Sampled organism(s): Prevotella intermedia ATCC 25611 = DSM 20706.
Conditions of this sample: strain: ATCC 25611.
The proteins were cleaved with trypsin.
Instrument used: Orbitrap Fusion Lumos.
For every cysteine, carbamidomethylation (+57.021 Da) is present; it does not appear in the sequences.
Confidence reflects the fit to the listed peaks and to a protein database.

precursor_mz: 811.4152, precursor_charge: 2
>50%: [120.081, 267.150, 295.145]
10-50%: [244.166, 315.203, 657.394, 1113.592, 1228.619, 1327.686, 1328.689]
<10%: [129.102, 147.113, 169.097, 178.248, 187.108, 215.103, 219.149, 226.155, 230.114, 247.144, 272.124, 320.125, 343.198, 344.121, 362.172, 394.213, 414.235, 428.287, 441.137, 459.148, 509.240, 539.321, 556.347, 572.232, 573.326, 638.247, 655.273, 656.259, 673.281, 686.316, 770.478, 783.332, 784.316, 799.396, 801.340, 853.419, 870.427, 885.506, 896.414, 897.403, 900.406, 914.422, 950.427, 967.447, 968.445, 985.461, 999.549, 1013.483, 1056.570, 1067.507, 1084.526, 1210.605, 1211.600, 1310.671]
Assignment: FFVN(deam)GGNDLTQLAPK (0.99)
PTMs: deamidation on N4
Molecular formula: C74H112N18O23
Share of listed intensity explained: 88%
Cleavages seen: 13 of 14
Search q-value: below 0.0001
Residues whose order the peaks leave open: none
Fragment ions:
- 120.081: imm F
- 129.102: y1-H2O
- 147.113: y1
- 169.097: AP internal
- 187.108: VN(deam)-CO internal
- 215.103: VN(deam) internal
- 219.149: FV-CO internal
- 226.155: y2-H2O
- 230.114: TQ internal
- 244.166: y2
- 247.144: FV internal
- 267.150: a2
- 272.124: VN(deam)G internal
- 295.145: b2
- 315.203: y3
- 343.198: LTQ internal
- 344.121: N(deam)GGN internal
- 362.172: FVN(deam) internal
- 394.213: b3
- 414.235: TQLA internal
- 428.287: y4
- 509.240: b4
- 539.321: y5-NH3
- 556.347: y5
- 657.394: y6
- 770.478: y7
- 885.506: y8
- 999.549: y9
- 1056.570: y10
- 1113.592: y11
- 1210.605: y12-H2O
- 1211.600: y12-NH3
- 1228.619: y12
- 1310.671: y13-NH3
- 1327.686: y13
- 1328.689: y13 isotope